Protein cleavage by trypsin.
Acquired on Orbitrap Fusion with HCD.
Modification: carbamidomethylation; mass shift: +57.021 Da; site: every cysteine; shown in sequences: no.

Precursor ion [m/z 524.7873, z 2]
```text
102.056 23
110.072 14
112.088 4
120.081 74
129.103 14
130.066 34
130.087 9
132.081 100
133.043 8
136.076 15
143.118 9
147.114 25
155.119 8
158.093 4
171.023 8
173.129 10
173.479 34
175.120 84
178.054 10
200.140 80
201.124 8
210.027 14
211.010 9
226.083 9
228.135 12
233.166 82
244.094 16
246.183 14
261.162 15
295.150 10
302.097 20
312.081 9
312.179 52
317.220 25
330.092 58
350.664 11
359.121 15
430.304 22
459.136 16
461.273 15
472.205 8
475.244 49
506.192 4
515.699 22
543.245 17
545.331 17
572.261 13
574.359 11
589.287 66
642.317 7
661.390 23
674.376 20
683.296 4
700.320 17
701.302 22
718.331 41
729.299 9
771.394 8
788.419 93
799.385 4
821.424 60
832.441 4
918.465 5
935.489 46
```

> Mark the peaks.
147.114 [y1 +K] | 246.183 [y2 +V] | 317.220 [y3 +A] | 430.304 [y4 +I] | 545.331 [y5 +D] | 674.376 [y6 +E] | 788.419 [y7 +N] | 935.489 [y8 +F] | 261.162 [b2 +LF] | 129.103 [y1-H2O] | 130.087 [y1-NH3] | 771.394 [y7-NH3] | 918.465 [y8-NH3] | 233.166 [a2] | 359.121 [NED internal] | 472.205 [NEDI internal] | 506.192 [FNED internal] | 102.056 [imm. E] | 120.081 [imm. F]

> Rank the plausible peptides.
LFNEDIAVK (very high, 99%)

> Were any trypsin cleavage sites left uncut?
No, none.